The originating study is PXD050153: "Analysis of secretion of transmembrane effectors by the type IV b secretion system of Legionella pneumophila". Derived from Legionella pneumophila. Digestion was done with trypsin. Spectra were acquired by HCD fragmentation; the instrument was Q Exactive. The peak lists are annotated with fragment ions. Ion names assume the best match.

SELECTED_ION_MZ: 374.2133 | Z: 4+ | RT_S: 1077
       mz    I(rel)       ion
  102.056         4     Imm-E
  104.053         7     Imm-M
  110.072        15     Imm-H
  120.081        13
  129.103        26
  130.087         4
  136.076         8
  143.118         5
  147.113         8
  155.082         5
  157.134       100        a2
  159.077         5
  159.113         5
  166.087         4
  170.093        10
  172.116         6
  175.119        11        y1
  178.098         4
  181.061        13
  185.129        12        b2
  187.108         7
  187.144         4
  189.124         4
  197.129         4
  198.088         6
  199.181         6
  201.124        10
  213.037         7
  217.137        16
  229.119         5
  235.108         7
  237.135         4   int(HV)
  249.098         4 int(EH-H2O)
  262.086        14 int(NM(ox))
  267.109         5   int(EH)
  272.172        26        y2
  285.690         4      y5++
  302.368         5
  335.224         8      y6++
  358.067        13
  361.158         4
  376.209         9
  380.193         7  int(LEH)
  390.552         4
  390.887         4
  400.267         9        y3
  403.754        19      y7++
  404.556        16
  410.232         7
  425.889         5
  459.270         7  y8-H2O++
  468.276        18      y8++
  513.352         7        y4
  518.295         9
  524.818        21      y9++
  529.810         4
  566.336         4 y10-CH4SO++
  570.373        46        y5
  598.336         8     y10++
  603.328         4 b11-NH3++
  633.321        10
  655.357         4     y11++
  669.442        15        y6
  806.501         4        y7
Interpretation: AINM(ox)LEHVGLKPR 99%
Calculated monoisotopic mass: 1492.8184 Da
Error: +3.8 ppm
Share of listed intensity explained: 58%
Backbone bonds with an ion: 11 of 12
Protein match: Lipoprotein-releasing system ATP-binding protein LolD (lolD, Q5ZT78)
Position in protein: 126-138
Taxon: Legionella pneumophila
Observed mass: 1492.824 Da
Order not shown by the fragments: A1-I2